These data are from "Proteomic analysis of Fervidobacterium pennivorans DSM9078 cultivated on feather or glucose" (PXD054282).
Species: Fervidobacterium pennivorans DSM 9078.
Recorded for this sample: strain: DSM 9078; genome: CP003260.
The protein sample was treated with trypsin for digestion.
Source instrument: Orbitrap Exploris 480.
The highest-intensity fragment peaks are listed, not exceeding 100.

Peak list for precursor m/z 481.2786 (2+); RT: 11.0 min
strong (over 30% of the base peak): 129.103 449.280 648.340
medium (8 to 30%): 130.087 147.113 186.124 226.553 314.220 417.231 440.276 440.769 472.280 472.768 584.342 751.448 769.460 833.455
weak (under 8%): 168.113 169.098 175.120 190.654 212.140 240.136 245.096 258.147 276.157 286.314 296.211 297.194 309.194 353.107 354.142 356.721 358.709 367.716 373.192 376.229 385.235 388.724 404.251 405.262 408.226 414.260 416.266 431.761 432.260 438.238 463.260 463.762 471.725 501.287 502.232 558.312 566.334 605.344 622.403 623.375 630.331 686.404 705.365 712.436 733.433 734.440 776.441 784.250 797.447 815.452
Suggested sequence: KGKPM(+15.99)KEK (prob. 99%)
Chemical formula: C41H76N12O12S; Theoretical neutral mass: 960.5426 Da; Precursor mass error: +0.0 ppm; Explained intensity: 77%; Cleavages seen: 6 of 7; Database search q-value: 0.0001
Peak labels: y1-H2O 129.103, y1-NH3 130.087, y1 147.113, b2-H2O 168.113, b2-NH3 169.098, b2 186.124, y2-H2O 258.147, y2 276.157, b3-H2O 296.211, b3-NH3 297.194, b3 314.220, y6-CH4SO++ 356.721, internal KPM(+15.99) 373.192, y7-CH4SO++ 385.235, y6++ 388.724, y3 404.251, b7++ 408.226, y7++ 417.231, parent-CH4SO++ 449.280, parent-H2O++ 472.280, parent-NH3++ 472.768, internal KPM(+15.99)K 501.287, internal PM(+15.99)KE 502.232, b5 558.312, y5-CH4SO 584.342, b6-CH4SO 622.403, y5-H2O 630.331, y5 648.340, b6 686.404, y6-CH4SO 712.436, b7-CH4SO 751.448, y7-CH4SO 769.460, y6 776.441, b7-H2O 797.447, b7 815.452, y7 833.455